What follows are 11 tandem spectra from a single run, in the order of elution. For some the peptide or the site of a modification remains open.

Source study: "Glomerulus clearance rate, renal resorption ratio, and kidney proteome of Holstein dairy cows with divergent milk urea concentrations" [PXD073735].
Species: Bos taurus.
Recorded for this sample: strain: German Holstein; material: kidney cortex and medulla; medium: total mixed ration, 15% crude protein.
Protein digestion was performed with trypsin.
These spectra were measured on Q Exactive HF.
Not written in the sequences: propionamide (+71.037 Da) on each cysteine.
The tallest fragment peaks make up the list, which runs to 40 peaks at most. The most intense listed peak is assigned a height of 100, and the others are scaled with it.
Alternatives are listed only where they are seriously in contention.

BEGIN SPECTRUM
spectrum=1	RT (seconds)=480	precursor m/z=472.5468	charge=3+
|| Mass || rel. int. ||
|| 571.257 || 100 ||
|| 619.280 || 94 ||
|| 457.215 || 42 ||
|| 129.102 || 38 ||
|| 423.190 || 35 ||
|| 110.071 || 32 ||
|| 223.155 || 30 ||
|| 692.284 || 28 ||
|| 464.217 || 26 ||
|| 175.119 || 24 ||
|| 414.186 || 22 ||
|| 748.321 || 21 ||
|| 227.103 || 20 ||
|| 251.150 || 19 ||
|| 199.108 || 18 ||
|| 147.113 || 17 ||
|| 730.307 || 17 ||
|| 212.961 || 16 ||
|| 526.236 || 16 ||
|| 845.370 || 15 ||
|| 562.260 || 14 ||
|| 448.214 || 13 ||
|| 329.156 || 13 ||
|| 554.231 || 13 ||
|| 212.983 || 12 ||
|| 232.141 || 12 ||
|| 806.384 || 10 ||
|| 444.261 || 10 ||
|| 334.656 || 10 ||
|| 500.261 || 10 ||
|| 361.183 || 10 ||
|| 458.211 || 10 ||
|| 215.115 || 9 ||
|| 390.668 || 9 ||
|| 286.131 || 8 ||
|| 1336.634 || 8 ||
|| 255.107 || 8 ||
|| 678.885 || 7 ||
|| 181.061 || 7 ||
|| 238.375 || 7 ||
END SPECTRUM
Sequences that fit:
* RGDQNPEGNSEGR (very high, 99%)
Chemical formula: C53H86N22O24 | Calculated mass: 1414.6185 Da | Protein: C-type lectin domain family 11 member A (CLEC11A, A5D7L1) | Species: Bos taurus | Observed mass: 1414.619 Da | Residues the ladder does not order: R1-D3
Peak annotations: y1 +R at 175.119 | y2 +G at 232.141 | y3 +E at 361.183 | y4 +S at 448.214 | y5 +N at 562.260 | y6 +G at 619.280 | y7 +E at 748.321 | y8 +P at 845.370 | y8++ at 423.190 | b3 +RGD at 329.156 | b4 +Q at 457.215 | b5 +N at 571.257 | b5++ at 286.131 | b6++ +P at 334.656 | y2-NH3 at 215.115 | y7-H2O at 730.307 | y8-H2O++ at 414.186 | b5-NH3 at 554.231 | b7-NH3++ at 390.668 | PE-CO internal at 199.108 | PE internal at 227.103

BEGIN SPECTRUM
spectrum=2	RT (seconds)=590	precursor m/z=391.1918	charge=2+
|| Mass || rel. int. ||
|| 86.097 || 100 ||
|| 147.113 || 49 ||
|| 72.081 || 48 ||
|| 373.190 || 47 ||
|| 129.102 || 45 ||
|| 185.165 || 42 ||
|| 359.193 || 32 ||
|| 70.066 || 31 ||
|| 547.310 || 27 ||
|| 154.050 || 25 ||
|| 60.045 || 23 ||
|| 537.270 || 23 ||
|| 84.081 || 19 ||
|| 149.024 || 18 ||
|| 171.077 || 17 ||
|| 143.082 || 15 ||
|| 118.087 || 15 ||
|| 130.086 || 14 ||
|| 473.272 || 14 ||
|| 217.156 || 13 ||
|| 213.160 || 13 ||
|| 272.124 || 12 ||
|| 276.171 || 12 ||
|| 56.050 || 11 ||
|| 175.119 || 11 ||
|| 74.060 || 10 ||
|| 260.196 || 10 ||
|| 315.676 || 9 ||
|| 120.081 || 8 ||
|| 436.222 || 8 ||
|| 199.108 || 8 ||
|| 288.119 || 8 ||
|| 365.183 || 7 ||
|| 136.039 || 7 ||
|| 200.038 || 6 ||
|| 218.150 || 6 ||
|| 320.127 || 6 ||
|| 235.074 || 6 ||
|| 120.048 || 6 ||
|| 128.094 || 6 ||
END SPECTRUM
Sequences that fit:
* SM(ox)DATLK (high, 95%)
Chemical formula: C31H56N8O13S | Calculated mass: 780.3688 Da | Protein: Charged multivesicular body protein 1b (CHMP1B, Q5E994) | Species: Bos taurus | Observed mass: 780.369 Da | Residues the ladder does not order: S1-M2, D3-T5
Peak annotations: y1 +K at 147.113 | y2 +L at 260.196 | y5 +DAT at 547.310 | b2 +SM(ox) at 235.074 | y1-H2O at 129.102 | y1-NH3 at 130.086 | b2-CH4SO at 171.077 | a1 at 60.045 | precursor-CH4SO++ at 359.193 | DAT internal at 288.119 | Imm-T at 74.060 | Imm-K-NH3 at 84.081 | Imm-L/I at 86.097

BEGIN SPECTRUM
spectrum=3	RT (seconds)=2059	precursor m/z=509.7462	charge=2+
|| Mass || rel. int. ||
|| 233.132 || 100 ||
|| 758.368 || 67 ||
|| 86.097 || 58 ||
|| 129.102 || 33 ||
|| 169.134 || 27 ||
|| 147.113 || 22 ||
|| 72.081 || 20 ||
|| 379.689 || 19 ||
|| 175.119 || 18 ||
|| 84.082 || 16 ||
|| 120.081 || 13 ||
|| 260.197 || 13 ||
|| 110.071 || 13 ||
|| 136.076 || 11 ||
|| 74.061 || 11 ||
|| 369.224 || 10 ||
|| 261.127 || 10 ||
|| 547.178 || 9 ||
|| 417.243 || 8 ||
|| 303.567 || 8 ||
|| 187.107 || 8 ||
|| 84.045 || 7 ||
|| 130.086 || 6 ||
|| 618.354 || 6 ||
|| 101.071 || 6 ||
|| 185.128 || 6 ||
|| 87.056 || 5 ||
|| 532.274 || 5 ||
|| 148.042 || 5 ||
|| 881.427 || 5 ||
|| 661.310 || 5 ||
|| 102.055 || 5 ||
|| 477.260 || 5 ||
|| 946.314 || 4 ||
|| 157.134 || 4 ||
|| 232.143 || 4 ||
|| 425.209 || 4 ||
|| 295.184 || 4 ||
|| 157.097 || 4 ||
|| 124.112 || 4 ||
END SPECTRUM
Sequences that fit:
* M(ox)IPEDLER (very high, 99%)
Chemical formula: C42H71N11O16S | Calculated mass: 1017.4801 Da | Protein: Cysteine sulfinic acid decarboxylase (CSAD, A0AAA9T8U5) | Species: Bos taurus | Observed mass: 1017.478 Da | Residues the ladder does not order: M1-I2, L6-E7
Peak annotations: y1 +R at 175.119 | y3 +LE at 417.243 | y4 +D at 532.274 | y5 +E at 661.310 | y6 +P at 758.368 | y6++ at 379.689 | b2 +M(ox)I at 261.127 | a2 at 233.132 | Imm-E-H2O at 84.045 | Imm-L/I at 86.097 | Imm-E at 102.055

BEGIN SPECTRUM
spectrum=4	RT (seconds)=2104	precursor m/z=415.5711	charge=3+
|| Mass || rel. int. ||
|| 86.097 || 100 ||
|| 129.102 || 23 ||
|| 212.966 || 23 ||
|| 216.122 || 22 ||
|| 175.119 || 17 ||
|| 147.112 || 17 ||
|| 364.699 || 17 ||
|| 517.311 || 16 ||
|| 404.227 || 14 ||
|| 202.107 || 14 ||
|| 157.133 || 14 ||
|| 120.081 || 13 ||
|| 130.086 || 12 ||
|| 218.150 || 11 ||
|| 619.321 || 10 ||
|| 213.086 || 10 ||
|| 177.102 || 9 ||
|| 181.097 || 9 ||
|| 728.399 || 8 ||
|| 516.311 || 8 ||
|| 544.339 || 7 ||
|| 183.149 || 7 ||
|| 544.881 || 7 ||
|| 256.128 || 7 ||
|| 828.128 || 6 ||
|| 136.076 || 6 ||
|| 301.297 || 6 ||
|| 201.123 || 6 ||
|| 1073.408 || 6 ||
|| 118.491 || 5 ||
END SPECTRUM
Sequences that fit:
* KFGALPDQGIAK (high, 90%)
Chemical formula: C57H93N15O16 | Calculated mass: 1243.6925 Da | Protein: IGBP1 protein (IGBP1, A7YY24) | Species: Bos taurus | Observed mass: 1243.691 Da | Residues the ladder does not order: K1-A4, P6-D7, Q8-I10
Peak annotations: y1 +K at 147.112 | y2 +A at 218.150 | y5 +QGI at 516.311 | y7++ +PD at 364.699 | b4 at 404.227 | b5 +L at 517.311 | y1-H2O at 129.102 | y1-NH3 at 130.086 | y2-NH3 at 201.123 | PD internal at 213.086 | Imm-L/I at 86.097 | Imm-F at 120.081

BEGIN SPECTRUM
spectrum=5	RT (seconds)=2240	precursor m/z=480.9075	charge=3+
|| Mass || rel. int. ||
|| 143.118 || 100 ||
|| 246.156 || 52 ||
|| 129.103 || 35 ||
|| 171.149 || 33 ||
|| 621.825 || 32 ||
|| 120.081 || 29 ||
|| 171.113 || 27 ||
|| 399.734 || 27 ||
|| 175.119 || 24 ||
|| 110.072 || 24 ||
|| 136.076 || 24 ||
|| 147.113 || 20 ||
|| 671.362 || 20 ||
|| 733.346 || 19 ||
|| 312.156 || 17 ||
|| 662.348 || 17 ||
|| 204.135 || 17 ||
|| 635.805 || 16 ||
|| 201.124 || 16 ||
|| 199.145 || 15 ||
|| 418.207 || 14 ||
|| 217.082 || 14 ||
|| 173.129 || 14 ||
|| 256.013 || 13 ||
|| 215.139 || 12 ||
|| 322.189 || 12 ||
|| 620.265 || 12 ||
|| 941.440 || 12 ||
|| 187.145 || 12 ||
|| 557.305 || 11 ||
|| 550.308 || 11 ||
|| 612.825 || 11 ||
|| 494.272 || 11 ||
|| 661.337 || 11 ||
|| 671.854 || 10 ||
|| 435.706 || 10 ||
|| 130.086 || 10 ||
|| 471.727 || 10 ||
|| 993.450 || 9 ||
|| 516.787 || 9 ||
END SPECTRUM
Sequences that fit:
* AVDTLAHLSDGDAR (very high, 99%)
Chemical formula: C59H97N19O23 | Calculated mass: 1439.7005 Da | Protein: ATPase WRNIP1 (WRNIP1, A6QR70) | Species: Bos taurus | Observed mass: 1439.701 Da | Residues the ladder does not order: A1-V2, D3-L5, S9-D10, G11-D12
Peak annotations: y1 +R at 175.119 | y2 +A at 246.156 | y4 +GD at 418.207 | y6 +SD at 620.265 | y7 +L at 733.346 | y8++ +H at 435.706 | y9 +A at 941.440 | y12++ +DTL at 635.805 | b2 +AV at 171.113 | a2 at 143.118 | LAH internal at 322.189 | Imm-H at 110.072

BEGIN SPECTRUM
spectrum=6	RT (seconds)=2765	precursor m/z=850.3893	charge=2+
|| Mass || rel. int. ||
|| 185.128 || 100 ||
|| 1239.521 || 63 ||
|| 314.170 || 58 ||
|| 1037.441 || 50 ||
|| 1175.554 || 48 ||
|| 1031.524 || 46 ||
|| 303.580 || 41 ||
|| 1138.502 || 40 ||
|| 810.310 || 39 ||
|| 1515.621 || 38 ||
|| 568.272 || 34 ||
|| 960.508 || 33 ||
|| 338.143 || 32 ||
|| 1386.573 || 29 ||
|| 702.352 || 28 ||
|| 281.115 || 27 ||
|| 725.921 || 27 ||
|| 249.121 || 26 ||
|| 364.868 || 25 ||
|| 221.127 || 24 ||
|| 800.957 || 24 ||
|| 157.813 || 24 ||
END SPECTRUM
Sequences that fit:
* IAEFTTNLM(ox)EEEEK (high, 90%)
Chemical formula: C72H114N16O29S | Calculated mass: 1698.7658 Da | Protein: Myosin-9 (MYH9, F1MQ37) | Species: Bos taurus | Observed mass: 1698.764 Da | Residues the ladder does not order: I1-A2, N7-L8, M9-K14
Peak annotations: y6 at 810.310 | y8 +NL at 1037.441 | y9 +T at 1138.502 | y10 +T at 1239.521 | b2 +IA at 185.128 | b3 +E at 314.170 | FT-CO internal at 221.127 | FT internal at 249.121

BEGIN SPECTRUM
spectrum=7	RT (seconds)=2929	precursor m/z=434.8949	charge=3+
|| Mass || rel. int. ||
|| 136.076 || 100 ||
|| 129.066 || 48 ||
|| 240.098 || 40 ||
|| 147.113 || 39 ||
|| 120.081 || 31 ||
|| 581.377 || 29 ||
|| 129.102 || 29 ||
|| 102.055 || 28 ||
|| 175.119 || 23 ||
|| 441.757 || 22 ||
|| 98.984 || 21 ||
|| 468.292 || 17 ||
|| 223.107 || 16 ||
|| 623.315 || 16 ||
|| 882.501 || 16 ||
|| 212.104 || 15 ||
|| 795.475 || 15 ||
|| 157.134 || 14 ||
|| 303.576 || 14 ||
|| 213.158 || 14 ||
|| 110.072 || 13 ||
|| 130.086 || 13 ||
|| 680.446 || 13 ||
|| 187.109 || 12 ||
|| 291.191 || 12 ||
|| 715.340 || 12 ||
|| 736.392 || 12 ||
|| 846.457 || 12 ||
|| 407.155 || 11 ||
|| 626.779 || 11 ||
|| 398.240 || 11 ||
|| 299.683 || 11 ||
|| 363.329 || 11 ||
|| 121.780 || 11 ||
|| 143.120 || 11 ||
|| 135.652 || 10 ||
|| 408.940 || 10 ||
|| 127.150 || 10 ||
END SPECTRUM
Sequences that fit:
* EQYSDVLHALK (very high, 99%)
Chemical formula: C58H91N15O19 | Calculated mass: 1301.6616 Da | Protein: TBC1 domain family member 7 (TBC1D7, Q5E9C4) | Species: Bos taurus | Observed mass: 1301.663 Da | Residues the ladder does not order: E1-Y3, H8-L10
Peak annotations: y1 +K at 147.113 | y4 +HAL at 468.292 | y5 +L at 581.377 | y5++ at 291.191 | y6 +V at 680.446 | y7 +D at 795.475 | y7++ at 398.240 | y8 +S at 882.501 | y8++ at 441.757 | y1-H2O at 129.102 | y1-NH3 at 130.086 | b2-H2O at 240.098 | a1 at 102.055 | Imm-H at 110.072 | Imm-Y at 136.076

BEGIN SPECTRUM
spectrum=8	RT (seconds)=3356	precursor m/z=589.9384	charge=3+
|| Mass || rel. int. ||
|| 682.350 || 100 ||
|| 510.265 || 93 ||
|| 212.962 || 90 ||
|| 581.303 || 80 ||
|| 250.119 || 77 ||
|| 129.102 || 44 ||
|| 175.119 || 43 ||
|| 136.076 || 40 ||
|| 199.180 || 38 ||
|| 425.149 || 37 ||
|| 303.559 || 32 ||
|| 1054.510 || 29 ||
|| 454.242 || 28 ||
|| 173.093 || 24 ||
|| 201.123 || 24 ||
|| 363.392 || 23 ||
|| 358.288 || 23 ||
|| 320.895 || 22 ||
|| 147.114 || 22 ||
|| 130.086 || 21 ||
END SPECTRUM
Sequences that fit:
* NYM(ox)AFLDSQTATFSR (high, 90%)
Chemical formula: C77H114N20O26S | Calculated mass: 1766.7934 Da | Protein: Elongator complex protein 1 (ELP1, E1BBQ3) | Species: Bos taurus | Observed mass: 1766.793 Da | Residues the ladder does not order: N1-M3, A4-Q9, T12-S14
Peak annotations: y1 +R at 175.119 | y4 +TFS at 510.265 | y5 +A at 581.303 | y6 +T at 682.350 | b3 +NYM(ox) at 425.149 | a2 at 250.119 | TA internal at 173.093 | Imm-Y at 136.076

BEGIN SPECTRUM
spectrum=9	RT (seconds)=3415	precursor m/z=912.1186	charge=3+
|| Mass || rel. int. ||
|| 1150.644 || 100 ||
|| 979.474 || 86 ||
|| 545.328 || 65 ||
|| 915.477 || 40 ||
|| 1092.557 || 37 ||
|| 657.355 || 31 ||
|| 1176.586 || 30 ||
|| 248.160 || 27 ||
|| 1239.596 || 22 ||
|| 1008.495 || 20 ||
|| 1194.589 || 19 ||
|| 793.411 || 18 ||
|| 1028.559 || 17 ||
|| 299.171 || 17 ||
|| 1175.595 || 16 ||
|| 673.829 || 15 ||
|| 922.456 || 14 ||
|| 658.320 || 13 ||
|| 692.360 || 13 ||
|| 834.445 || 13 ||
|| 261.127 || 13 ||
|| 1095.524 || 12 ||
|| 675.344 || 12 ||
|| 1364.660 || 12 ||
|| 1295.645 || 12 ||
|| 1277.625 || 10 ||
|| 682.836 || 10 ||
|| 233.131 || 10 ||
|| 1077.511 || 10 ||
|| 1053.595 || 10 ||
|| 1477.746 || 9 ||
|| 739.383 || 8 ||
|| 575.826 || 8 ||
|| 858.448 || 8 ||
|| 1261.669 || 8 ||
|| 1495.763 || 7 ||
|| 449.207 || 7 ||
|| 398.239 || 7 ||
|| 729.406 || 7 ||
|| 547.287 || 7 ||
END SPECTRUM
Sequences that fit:
* GLQVVEHACSVTSLM(ox)LGETM(ox)PSITK (very high, 99%)
Chemical formula: C115H196N30O40S3 | Calculated mass: 2733.3387 Da | Protein: Methylmalonate-semialdehyde/malonate-semialdehyde dehydrogenase [acylating], mitochondrial (ALDH6A1, F1N7K8) | Species: Bos taurus | Observed mass: 2733.334 Da | Residues the ladder does not order: G1-Q3, V5-A8, S13-L14, P21-I23, T24-K25
Peak annotations: y2 +TK at 248.160 | y5 +PSI at 545.328 | y6 +M(ox) at 692.360 | y7 +T at 793.411 | y8 +E at 922.456 | y9 +G at 979.474 | y10 +L at 1092.557 | y11 +M(ox) at 1239.596 | b3 +GLQ at 299.171 | b4 +V at 398.239 | b8 at 834.445 | b9 +C at 1008.495 | b10 +S at 1095.524 | b11 +V at 1194.589 | b12 +T at 1295.645 | b14 +SL at 1495.763 | y9-CH4SO at 915.477 | y10-CH4SO at 1028.559 | y11-CH4SO at 1175.595 | b10-H2O at 1077.511 | b11-H2O at 1176.586 | b12-H2O at 1277.625 | b13-H2O at 1364.660 | b13-H2O++ at 682.836 | b14-H2O at 1477.746 | b14-H2O++ at 739.383 | LM(ox)-CO internal at 233.131 | LM(ox) internal at 261.127 | TSLM(ox) internal at 449.207

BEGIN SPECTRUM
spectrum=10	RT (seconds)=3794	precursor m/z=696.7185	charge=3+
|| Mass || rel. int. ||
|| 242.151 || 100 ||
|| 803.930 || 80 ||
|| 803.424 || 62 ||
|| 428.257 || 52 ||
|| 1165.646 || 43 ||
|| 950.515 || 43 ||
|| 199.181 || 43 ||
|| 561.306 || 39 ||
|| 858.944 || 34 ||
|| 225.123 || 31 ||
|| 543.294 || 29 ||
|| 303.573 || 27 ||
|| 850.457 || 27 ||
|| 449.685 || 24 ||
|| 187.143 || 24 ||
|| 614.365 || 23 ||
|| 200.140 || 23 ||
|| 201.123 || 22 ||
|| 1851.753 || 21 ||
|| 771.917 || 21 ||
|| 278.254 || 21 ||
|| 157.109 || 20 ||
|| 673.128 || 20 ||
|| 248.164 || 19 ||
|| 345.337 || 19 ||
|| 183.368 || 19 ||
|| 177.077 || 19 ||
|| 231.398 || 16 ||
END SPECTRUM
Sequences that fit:
* IQLQPTSIEKEIFPVM(ox)AK (low, 60%)
* another sequence or form (low, 40%)
Observed mass: 2087.134 Da
Peak annotations: y5 at 561.306 | y8 +EIF at 950.515 | y14++ at 803.424 | b2 +IQ at 242.151 | y2-H2O at 200.140 | y2-NH3 at 201.123 | y15-NH3++ at 858.944 | b2-NH3 at 225.123 | b14-H2O++ at 803.930

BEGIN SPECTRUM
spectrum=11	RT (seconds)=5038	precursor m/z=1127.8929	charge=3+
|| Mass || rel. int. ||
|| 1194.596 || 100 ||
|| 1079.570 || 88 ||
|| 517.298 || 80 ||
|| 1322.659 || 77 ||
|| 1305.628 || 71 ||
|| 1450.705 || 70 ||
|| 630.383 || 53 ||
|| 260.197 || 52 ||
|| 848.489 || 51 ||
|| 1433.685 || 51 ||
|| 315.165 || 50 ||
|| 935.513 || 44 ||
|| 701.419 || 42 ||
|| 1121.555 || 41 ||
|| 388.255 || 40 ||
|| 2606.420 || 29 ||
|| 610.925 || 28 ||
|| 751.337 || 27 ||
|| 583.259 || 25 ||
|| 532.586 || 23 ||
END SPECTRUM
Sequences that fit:
* INSWFSANTVEQIVDNLQQDGSSFALEQLK (high, 90%)
Chemical formula: C149H229N39O51 | Calculated mass: 3380.6525 Da | Protein: 3-hydroxyisobutyryl-CoA hydrolase, mitochondrial (HIBCH, Q2HJ73) | Species: Bos taurus | Observed mass: 3380.657 Da | Residues the ladder does not order: I1-S3, W4-L17, G21-S22, L29-K30
Peak annotations: y2 +LK at 260.197 | y3 +Q at 388.255 | y4 +E at 517.298 | y5 +L at 630.383 | y6 +A at 701.419 | y7 +F at 848.489 | y8 +S at 935.513 | y10 +GS at 1079.570 | y11 +D at 1194.596 | y12 +Q at 1322.659 | y13 +Q at 1450.705 | b3 +INS at 315.165 | y12-NH3 at 1305.628 | y13-NH3 at 1433.685